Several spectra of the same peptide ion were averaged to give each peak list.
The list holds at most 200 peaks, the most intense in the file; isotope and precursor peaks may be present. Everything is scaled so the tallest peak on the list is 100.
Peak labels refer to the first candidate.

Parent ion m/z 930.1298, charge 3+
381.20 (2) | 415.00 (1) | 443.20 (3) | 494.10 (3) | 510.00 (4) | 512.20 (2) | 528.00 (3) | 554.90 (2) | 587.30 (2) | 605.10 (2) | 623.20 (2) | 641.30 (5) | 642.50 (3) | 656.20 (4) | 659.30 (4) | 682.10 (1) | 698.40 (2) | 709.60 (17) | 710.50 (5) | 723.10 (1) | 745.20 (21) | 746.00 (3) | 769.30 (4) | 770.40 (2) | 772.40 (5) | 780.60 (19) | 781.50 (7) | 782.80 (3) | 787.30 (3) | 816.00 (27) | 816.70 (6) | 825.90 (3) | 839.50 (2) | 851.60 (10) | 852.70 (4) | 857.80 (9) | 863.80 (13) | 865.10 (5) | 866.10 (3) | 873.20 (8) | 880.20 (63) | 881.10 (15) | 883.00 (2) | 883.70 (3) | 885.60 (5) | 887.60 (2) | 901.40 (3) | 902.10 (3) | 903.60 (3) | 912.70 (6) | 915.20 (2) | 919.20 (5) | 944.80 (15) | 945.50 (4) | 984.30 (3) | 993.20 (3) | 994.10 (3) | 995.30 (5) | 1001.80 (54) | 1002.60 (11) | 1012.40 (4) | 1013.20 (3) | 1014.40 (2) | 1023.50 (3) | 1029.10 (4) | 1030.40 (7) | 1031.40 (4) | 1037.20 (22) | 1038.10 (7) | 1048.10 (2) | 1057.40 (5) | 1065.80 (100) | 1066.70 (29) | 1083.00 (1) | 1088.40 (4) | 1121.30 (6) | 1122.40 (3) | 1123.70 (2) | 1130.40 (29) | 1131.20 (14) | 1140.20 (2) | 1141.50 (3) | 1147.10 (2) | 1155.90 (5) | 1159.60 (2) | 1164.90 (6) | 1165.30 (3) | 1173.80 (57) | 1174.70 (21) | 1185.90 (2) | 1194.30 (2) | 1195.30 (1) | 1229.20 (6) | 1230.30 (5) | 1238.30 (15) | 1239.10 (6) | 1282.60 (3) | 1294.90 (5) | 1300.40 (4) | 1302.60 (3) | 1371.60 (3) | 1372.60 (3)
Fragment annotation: y12^2+ at 709.60, y13^2+ at 745.20, y14^2+ at 780.60, y15^2+ at 816.00, y16^2+ at 851.60, y17^2+ at 880.20, y18^2+ at 944.80, y19^2+ at 1001.80, y20^2+ at 1037.20, y21^2+ at 1065.80, y22^2+ at 1130.40, y23^2+ at 1173.80, y24^2+ at 1238.30, y25^3+ at 863.80, b4 at 443.20, b6 at 659.30, b8 at 787.30, b9 at 901.40, b10 at 1030.40, b15 at 1371.60, y25-18^3+ or y25-17^3+ at 857.80, b10 isotope at 1031.40, b15 isotope at 1372.60
Sequences that fit:
* LSLESEGANEGAAAAPELSALEEAFRR, almost certain, 99%
Modifications: none | Molecular formula: C118H190N34O44 | Explained intensity: 60% | Bond coverage: 14 of 26 | Protein match: Tubulin polymerization-promoting protein (Tppp, D3ZQL7) | Organism: Rattus norvegicus | Order taken from the database: L1-S2, P16-R27

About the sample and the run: Sample: Rattus norvegicus. Fragmentation technique: CID. Expect fragment mass errors of up to 0.5 m/z.